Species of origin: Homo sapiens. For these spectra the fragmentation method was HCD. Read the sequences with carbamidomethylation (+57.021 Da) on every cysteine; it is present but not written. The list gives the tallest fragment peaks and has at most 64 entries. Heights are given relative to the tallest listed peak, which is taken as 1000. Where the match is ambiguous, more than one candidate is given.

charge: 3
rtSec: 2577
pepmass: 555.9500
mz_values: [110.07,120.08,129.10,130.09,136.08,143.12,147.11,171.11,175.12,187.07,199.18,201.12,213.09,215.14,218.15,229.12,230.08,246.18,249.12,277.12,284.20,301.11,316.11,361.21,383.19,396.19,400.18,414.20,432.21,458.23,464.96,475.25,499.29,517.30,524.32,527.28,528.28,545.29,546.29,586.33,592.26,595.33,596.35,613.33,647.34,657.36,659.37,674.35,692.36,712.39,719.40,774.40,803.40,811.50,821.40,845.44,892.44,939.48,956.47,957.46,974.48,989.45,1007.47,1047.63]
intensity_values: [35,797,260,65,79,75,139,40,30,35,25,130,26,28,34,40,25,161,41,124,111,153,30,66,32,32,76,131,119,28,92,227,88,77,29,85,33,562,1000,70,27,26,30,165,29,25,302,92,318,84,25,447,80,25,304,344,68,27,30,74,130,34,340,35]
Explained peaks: 147.11 -> y1 | 246.18 -> y2 | 361.21 -> y3 | 475.25 -> y4 | 546.29 -> y5 | 659.37 -> y6 | 774.40 -> y7 | 845.44 -> y8 | 974.48 -> y9 | 432.21 -> b4 | 545.29 -> b5 | 692.36 -> b6 | 821.40 -> b7 | 892.44 -> b8 | 1007.47 -> b9 | 129.10 -> y1-H2O | 130.09 -> y1-NH3 | 458.23 -> y4-NH3 | 956.47 -> y9-H2O | 957.46 -> y9-NH3 | 414.20 -> b4-H2O | 527.28 -> b5-H2O | 674.35 -> b6-H2O | 803.40 -> b7-H2O | 989.45 -> b9-H2O | 517.30 -> a5 | 187.07 -> int. AD | 201.12 -> int. DI-CO | 229.12 -> int. DI | 230.08 -> int. ND | 249.12 -> int. FE-CO | 277.12 -> int. FE | 301.11 -> int. AND | 316.11 -> int. EAD | 400.18 -> int. ANDV | 120.08 -> imm. F
Top candidate: KTSDIFEADIANDVK, firm
Error: +1.5 ppm
Species: Homo sapiens
Stretches of unproven order: K1-D4